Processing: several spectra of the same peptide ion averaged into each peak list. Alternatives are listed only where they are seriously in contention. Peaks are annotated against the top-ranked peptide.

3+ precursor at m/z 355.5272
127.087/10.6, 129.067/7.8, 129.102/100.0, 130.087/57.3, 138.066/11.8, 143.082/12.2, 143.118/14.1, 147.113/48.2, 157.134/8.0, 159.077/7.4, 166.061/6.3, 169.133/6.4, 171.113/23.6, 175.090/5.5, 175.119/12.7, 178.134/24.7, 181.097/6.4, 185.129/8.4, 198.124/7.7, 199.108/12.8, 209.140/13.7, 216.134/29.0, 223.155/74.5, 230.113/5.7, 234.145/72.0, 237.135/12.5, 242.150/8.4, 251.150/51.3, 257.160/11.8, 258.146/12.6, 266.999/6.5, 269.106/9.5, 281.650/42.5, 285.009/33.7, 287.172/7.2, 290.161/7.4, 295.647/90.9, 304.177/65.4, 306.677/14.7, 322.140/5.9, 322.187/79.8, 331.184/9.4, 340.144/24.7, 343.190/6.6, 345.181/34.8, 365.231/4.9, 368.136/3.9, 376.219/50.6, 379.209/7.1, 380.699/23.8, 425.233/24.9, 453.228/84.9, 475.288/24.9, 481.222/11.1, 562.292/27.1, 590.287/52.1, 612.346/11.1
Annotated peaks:
- y1 +K, 147.113
- y2 +S, 234.145
- y4 +AA, 376.219
- y5 +V, 475.288
- y6 +H, 612.346
- y6(2+), 306.677
- b2 +HI, 251.150
- b3 +A, 322.187
- b4 +M, 453.228
- b5 +H, 590.287
- b5(2+), 295.647
- b6(2+) +V, 345.181
- b7(2+) +A, 380.699
- y1-H2O, 129.102
- y1-NH3, 130.087
- y2-H2O, 216.134
- y3-H2O, 287.172
- b3-H2O, 304.177
- a2, 223.155
- a4, 425.233
- a5, 562.292
- internal AA, 143.082
- internal VA-CO, 143.118
- internal IA-CO, 157.134
- internal AS, 159.077
- internal VA, 171.113
- internal IA, 185.129
- internal HV-CO, 209.140
- internal AAS, 230.113
- internal HV, 237.135
- internal VAA, 242.150
- internal MH, 269.106
- internal AMH, 340.144
- internal HVAA, 379.209
Top hit: HIAMHVAASK
Reliability: 0.99
Other contenders: nothing close
PTMs: none | Chemical formula: C46H77N15O12S | Calculated mass: 1063.5597 Da | Intensity explained: 81% | Backbone bonds with an ion: 8 of 9 | Protein match: Elongation factor Ts (tsf, P0A6P1) | Residues whose order the peaks leave open: H1-I2

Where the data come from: Taxonomy: Escherichia coli. Fragment ions were generated by HCD.